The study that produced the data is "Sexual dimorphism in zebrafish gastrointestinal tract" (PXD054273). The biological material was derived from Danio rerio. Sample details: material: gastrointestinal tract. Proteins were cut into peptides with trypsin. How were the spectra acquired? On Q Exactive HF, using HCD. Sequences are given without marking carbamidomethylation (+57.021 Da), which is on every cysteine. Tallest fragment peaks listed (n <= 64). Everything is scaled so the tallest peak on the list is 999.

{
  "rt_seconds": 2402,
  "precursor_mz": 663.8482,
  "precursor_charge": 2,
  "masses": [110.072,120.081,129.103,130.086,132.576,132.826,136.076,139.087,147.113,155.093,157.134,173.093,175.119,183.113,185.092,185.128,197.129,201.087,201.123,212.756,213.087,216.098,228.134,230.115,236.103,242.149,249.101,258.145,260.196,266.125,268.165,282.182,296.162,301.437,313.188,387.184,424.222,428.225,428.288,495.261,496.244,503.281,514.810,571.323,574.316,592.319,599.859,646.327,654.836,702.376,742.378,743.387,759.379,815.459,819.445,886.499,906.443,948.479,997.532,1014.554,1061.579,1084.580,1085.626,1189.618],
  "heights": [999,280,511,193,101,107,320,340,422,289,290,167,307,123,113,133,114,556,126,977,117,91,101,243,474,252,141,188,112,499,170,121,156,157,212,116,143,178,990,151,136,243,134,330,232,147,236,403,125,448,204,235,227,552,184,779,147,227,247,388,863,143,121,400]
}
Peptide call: HQLENIGNFVR
Probability: 0.99
Not ruled out: none found
Modifications: none; Monoisotopic mass: 1325.6840 Da; Error: -1.6 ppm; Matched intensity: 24%; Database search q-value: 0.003; Species: Danio rerio; Observed mass: 1325.682 Da; Peptide ends: one end was not made by the enzyme; Stretches of unproven order: N5-I6, G7-N8, F9-V10
Matched peaks:
m/z 175.119: y1 +R
m/z 592.319: y5
m/z 819.445: y7 +NI
m/z 948.479: y8 +E
m/z 1061.579: y9 +L
m/z 1189.618: y10 +Q
m/z 266.125: b2 +HQ
m/z 906.443: b8
m/z 249.101: b2-NH3
m/z 654.836: precursor-H2O++
m/z 110.072: H immonium
m/z 120.081: F immonium